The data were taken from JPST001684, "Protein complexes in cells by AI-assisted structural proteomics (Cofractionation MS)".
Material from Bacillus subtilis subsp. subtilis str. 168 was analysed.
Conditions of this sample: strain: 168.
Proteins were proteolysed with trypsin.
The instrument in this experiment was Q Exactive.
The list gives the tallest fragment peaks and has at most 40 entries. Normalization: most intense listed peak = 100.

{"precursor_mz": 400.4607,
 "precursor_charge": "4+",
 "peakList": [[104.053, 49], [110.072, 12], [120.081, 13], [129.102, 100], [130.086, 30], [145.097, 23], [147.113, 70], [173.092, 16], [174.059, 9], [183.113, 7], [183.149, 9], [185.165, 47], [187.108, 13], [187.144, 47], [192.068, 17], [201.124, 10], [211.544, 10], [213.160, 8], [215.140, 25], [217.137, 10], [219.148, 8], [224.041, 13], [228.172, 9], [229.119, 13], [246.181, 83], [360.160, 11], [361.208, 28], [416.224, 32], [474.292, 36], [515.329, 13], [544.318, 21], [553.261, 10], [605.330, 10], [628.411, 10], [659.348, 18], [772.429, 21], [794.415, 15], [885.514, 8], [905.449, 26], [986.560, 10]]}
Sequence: KVDGHEGVTAMIDVK
Probability correct: 90%
Elemental formula: C68H115N19O23S; Theoretical neutral mass: 1597.8134 Da; Explained intensity: 60%; Bond coverage: 6 of 14; Taxon: Bacillus subtilis; Precursor neutral mass: 1597.814 Da; Residues the ladder does not order: K1-V2, D3-A10
Labelled peaks: 129.102 -> y1-H2O, 246.181 -> y2, 147.113 -> y1, 104.053 -> Imm-M, 474.292 -> y4, 130.086 -> y1-NH3, 361.208 -> y3, 905.449 -> b9-H2O, 145.097 -> internal TA-CO, 659.348 -> y6-NH3, 173.092 -> internal TA, 229.119 -> internal ID, 110.072 -> Imm-H, 360.160 -> internal MID, 605.330 -> y5, 201.124 -> internal VT, 228.172 -> b2, 183.113 -> internal VT-H2O